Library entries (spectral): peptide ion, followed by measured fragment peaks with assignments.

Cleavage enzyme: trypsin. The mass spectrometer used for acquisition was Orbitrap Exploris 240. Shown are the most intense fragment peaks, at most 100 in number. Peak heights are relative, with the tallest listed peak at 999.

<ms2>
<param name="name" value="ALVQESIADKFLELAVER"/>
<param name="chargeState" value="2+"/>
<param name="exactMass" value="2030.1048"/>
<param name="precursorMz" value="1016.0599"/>
<peak_mz>157.134 175.119 185.128 185.165 187.144 197.129 200.103 200.139 201.124 203.085 210.025 213.087 213.160 215.139 226.119 226.156 227.820 228.134 243.134 244.166 258.108 284.197 312.229 313.188 315.168 326.245 327.130 328.115 345.141 357.177 357.250 367.235 403.231 412.256 427.291 442.230 474.270 541.300 587.350 601.209 610.321 628.331 714.298 716.396 723.411 727.450 731.423 745.916 746.417 802.886 810.440 829.480 853.416 862.465 862.967 865.957 874.464 877.362 892.484 900.522 923.996 926.499 976.543 981.044 1007.059 1007.421 1007.556 1025.553 1061.568 1068.463 1104.643 1135.453 1136.452 1178.637 1181.552 1202.644 1210.644 1213.688 1219.671 1232.147 1246.692 1248.539 1273.706 1290.708 1290.896 1342.767 1344.748 1361.622 1403.808 1404.791 1490.820 1507.736 1602.873 1604.777 1605.776 1619.854 1730.921 1731.900 1747.939 1847.024</peak_mz>
<int>331 290 399 528 168 85 88 65 62 349 85 90 768 416 64 94 786 325 79 564 207 208 127 65 62 187 89 74 62 77 86 73 85 95 104 103 76 141 242 89 123 128 128 158 66 171 66 93 161 209 97 194 153 65 133 239 254 75 67 62 219 125 389 95 145 67 208 64 99 137 335 97 104 75 94 83 69 74 325 70 71 198 64 999 71 72 63 151 172 236 442 73 80 262 282 288 116 69 140 61</int>
<assignment>"a2" "y1" "b2" "internal-LV-CO" "" "" "" "internal-VQ-CO" "internal-SI" "" "" "" "internal-LV" "internal-LE-CO" "" "" "" "internal-VQ" "internal-LE" "" "internal-QE" "b3" "" "" "internal-ADK" "" "internal-QES-H2O" "" "internal-QES" "internal-VQE" "" "" "y3" "b4" "" "" "y4" "b5" "y5" "" "b6-H2O" "b6" "" "y6" "b7-H2O" "" "" "y13^2" "y13^2 iso1" "" "y14^2" "y7" "" "" "" "y15-NH3^2" "y15^2" "" "" "" "y16^2" "" "y8" "" "parent-H2O^2" "" "parent-NH3^2" "" "" "" "y9" "" "" "" "" "b11" "" "" "y10" "" "" "" "" "y11" "" "" "" "" "y12" "" "y13" "" "" "" "" "y14" "y15-NH3" "" "y15" ""</assignment>
</ms2>
Confidence: 0.99

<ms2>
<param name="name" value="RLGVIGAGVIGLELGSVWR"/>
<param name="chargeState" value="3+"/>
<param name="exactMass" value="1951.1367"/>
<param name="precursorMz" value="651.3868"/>
<peak_mz>159.092 171.113 173.128 173.137 175.119 185.165 197.129 201.123 203.084 210.185 215.139 221.084 225.044 225.123 225.160 226.119 227.809 227.826 229.119 239.095 243.134 257.160 270.181 284.197 285.009 285.156 298.697 299.060 299.173 300.156 316.150 334.216 341.019 344.147 344.172 355.070 359.028 361.198 362.727 370.245 398.239 412.261 413.239 429.089 446.260 460.267 468.802 497.313 500.274 539.365 547.297 559.344 586.305 596.387 604.320 611.356 639.431 643.372 667.424 696.452 699.394 706.087 717.403 721.416 724.445 733.436 756.935 759.460 785.446 795.520 823.514 828.442 841.987 846.444 846.528 856.475 874.488 880.541 887.529 891.516 908.608 920.033 920.534 936.598 959.524 960.541 987.571 993.621 997.096 998.547 999.538 1016.551 1078.709 1102.601 1106.703 1129.637 1155.632 1235.750 1237.490 1622.460</peak_mz>
<int>50 183 351 27 213 75 32 159 89 27 86 56 30 28 95 28 104 200 37 52 76 52 213 30 33 36 33 28 31 78 145 37 27 28 104 86 259 131 78 63 62 56 41 75 41 51 33 125 33 41 203 36 30 70 774 28 35 70 60 38 29 29 457 230 627 30 163 54 999 325 639 56 404 393 38 32 138 36 36 46 124 133 200 153 138 40 52 382 28 28 35 561 35 187 67 166 38 126 28 27</int>
<assignment>"imm. W" "internal-LG" "" "" "y1" "" "" "" "" "" "internal-LE-CO" "" "" "internal-LE-H2O" "" "" "" "" "" "" "internal-LE" "" "internal-LGV" "internal-IGL" "" "internal-GAGV" "b6^2" "" "internal-IGAG" "internal-GLE" "" "b7^2" "" "" "y2-NH3" "" "" "y2" "b8^2" "" "" "b9^2" "internal-IGLE" "" "" "y3" "b10^2" "b11^2" "" "b5" "y4" "" "y5-H2O" "b6" "y5" "" "a7" "y12^2" "b7" "a8" "y6-H2O" "" "y6" "" "b8" "" "" "" "" "a9" "b9" "y7-H2O" "y17^2" "y7" "" "" "" "" "" "" "a10" "" "" "b10" "y8" "" "" "b11" "" "y9-H2O" "" "y9" "a12" "" "b12" "y10" "" "b13" "" ""</assignment>
</ms2>
Confidence: 0.99

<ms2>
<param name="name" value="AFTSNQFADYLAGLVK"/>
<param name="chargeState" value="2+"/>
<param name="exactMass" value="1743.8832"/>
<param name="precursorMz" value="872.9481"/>
<peak_mz>151.311 157.133 159.092 167.054 169.134 175.119 183.076 185.129 186.087 191.118 197.129 200.103 200.139 203.084 210.026 210.186 215.140 216.098 219.113 226.119 227.814 227.829 228.135 230.076 233.129 234.124 237.123 242.150 243.109 244.130 244.165 246.181 249.160 254.150 262.118 299.172 300.154 301.188 304.131 305.181 311.170 320.159 333.156 339.167 406.175 414.130 416.288 468.245 477.211 487.323 544.235 583.269 600.407 635.346 676.375 678.353 693.799 763.473 807.392 824.414 834.913 878.497 923.489 949.534 980.508 1002.529 1023.021 1023.528 1070.550 1096.599 1101.554 1141.593 1145.572 1173.635 1190.124 1192.141 1221.655 1269.685 1394.704 1460.756 1716.882 1753.111 1753.428</peak_mz>
<int>85 72 149 81 111 127 371 152 82 300 86 999 138 702 145 86 80 84 223 96 880 370 290 79 120 102 83 181 127 86 165 77 83 86 237 74 87 81 75 138 94 81 93 117 93 103 222 222 98 171 84 103 133 101 124 96 80 161 76 119 91 181 130 445 98 172 119 166 218 447 91 268 87 105 98 94 93 162 132 106 115 125 94</int>
<assignment>"" "" "" "" "" "" "" "" "" "a2" "" "" "" "" "" "" "" "" "b2" "" "" "" "" "" "" "" "" "" "" "" "" "y2" "" "" "" "" "" "" "" "" "" "b3" "" "" "" "" "y4" "" "" "y5" "" "" "y6" "" "" "" "" "y7" "" "" "" "y8" "" "y9" "" "" "" "" "" "y10" "" "" "" "" "" "" "" "" "" "" "" "" ""</assignment>
</ms2>
Confidence: 0.99

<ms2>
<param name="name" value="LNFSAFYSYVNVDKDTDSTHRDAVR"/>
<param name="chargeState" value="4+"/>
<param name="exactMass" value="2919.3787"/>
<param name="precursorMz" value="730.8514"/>
<peak_mz>159.076 171.113 175.119 183.113 191.118 199.180 200.103 200.139 203.085 211.108 217.097 219.114 223.108 227.175 227.815 227.830 228.134 234.124 235.108 242.150 251.103 261.124 262.086 262.119 283.144 286.140 288.134 306.145 311.140 313.187 330.183 331.140 342.178 345.225 357.176 375.203 383.192 385.150 396.154 398.172 417.214 425.218 427.198 445.210 451.196 453.214 469.208 471.250 479.254 496.287 576.947 577.283 579.286 609.971 629.336 636.800 664.326 693.333 700.847 722.376 742.021 747.687 758.361 776.403 791.040 796.713 807.895 820.392 849.399 851.426 852.430 856.404 864.916 867.441 877.456 887.421 899.091 905.951 906.441 914.451 941.490 957.502 981.507 987.472 991.482 991.574 995.984 1030.993 1039.499 1104.584 1112.027 1121.030 1137.505 1157.572 1161.123 1186.071 1194.563 1230.589 1250.670 1273.611</peak_mz>
<int>103 48 169 311 101 185 63 168 238 227 113 72 78 60 354 65 892 134 86 54 107 96 55 70 196 51 207 237 70 56 62 62 62 137 69 118 46 57 66 63 65 55 103 46 69 67 64 352 51 74 45 61 215 114 196 102 144 244 519 62 51 241 299 75 49 242 191 185 101 57 61 112 567 71 100 48 53 55 71 445 168 126 98 67 83 149 481 187 999 74 70 610 56 90 52 48 192 94 47 95</int>
<assignment>"internal-SA" "internal-AV" "y1" "" "internal-AF-CO" "" "" "a2" "" "b2-NH3" "internal-FS-H2O" "internal-AF" "internal-YS-CO" "" "" "" "b2" "internal-NF-CO" "internal-FS" "" "internal-YS" "" "" "internal-NF" "internal-FY-CO" "internal-DAV" "internal-FSA-H2O" "internal-FSA" "internal-FY" "internal-VNV" "" "" "" "y3" "" "b3" "" "" "" "internal-FYS" "" "" "" "b4-NH3" "" "internal-FSAF" "internal-SAFY" "y8^2" "" "" "y15^3" "y15^3 iso1" "y10^2" "y16^3" "" "y11^2" "y17^3" "y18^3" "y12^2" "" "" "y19^3" "y13^2" "" "" "y20^3" "y14^2" "y21^3" "y22^3" "" "" "y15-NH3^2" "y15^2" "" "" "" "" "" "" "y16^2" "y8" "" "" "y17-NH3^2" "" "" "y17^2" "y18-NH3^2" "y18^2" "" "y19-H2O^2" "y19^2" "" "y10" "" "" "y20^2" "" "" ""</assignment>
</ms2>
Confidence: 0.99